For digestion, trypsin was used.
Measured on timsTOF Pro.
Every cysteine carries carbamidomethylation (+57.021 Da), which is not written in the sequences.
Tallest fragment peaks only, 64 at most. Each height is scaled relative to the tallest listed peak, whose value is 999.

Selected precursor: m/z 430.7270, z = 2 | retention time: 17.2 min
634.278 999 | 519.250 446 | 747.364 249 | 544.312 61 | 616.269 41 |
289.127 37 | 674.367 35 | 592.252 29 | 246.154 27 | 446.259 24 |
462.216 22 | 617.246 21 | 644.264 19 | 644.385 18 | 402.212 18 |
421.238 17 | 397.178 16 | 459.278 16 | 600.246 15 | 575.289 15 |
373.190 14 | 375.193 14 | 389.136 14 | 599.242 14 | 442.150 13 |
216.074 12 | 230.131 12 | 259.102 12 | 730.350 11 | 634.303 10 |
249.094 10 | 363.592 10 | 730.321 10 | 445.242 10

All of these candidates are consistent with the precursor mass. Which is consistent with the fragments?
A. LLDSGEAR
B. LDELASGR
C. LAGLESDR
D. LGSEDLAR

A, namely LLDSGEAR. The number of matched b and y ions is 5 for A, 1 for B, 1 for C and 2 for D.

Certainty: very strong, 99%
Peak identities: 246.154 [y2]; 375.193 [y3]; 519.250 [y5]; 616.269 [y6-H2O]; 617.246 [y6-NH3]; 634.278 [y6]; 730.350 [y7-NH3]; 747.364 [y7]